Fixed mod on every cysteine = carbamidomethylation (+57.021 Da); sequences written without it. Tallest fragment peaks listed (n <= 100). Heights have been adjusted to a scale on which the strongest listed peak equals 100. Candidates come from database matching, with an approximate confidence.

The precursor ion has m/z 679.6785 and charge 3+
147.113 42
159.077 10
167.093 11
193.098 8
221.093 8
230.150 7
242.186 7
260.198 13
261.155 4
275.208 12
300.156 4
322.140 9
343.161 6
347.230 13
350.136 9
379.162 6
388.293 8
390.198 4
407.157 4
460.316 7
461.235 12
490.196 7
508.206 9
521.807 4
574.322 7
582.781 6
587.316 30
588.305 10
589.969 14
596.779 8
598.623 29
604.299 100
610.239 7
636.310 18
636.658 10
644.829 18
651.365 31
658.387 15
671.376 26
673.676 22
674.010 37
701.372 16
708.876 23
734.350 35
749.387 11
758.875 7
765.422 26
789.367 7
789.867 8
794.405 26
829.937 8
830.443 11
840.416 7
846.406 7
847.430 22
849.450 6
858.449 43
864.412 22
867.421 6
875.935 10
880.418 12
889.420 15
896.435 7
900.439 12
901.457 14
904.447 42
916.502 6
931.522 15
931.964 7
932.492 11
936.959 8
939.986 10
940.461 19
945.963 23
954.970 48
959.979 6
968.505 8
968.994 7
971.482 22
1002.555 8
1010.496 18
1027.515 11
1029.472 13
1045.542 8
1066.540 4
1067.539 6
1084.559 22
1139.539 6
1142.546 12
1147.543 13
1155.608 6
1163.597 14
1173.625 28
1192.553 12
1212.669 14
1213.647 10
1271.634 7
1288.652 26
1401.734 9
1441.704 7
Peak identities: 147.113: y1 +K; 260.198: y2 +L; 347.230: y3 +S; 460.316: y4 +I; 931.522: y8; 1002.555: y9 +A; 1173.625: y11 +GN; 587.316: y11++; 1288.652: y12 +N[+0.9840]; 644.829: y12++; 1401.734: y13 +L; 701.372: y13++; 794.405: y15++ +GE; 875.935: y16++ +Y; 904.447: y17++ +G; 954.970: y18++ +T; 230.150: b2 +KT; 749.387: b7; 864.412: b8 +N[+0.9840]; 789.367: b15++; 889.420: b17++ +IS; 945.963: b18++ +L; 242.186: y2-H2O; 1155.608: y11-H2O; 1271.634: y12-NH3; 867.421: y16-NH3++; 846.406: b8-H2O; 880.418: b17-H2O++; 936.959: b18-H2O++; 673.676: prec-H2O+++; 674.010: prec-NH3+++; 300.156: internal GEL; 322.140: internal TGY; 350.136: internal YGE; 379.162: internal TGYG; 407.157: internal GYGE; 789.867: b15++ M+1
Sequences that fit:
- KTGYGELN[+0.9840]GNAGEREISLK	0.99
Modifications: deamidation on N8 | Molecular formula: C86H141N25O32 | Calculated mass: 2036.0174 Da | Precursor error: -1.9 ppm | Matched intensity: 40% | Protein match: FMR1-interacting protein NUFIP2 (NUFIP2, Q7Z417) | Neutral mass: 2036.014 Da | Residues the ladder does not order: G5-E6, G9-N10, G12-E15

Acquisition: Sample source (organism): Homo sapiens. Protease: trypsin. Ion dissociation was performed by HCD.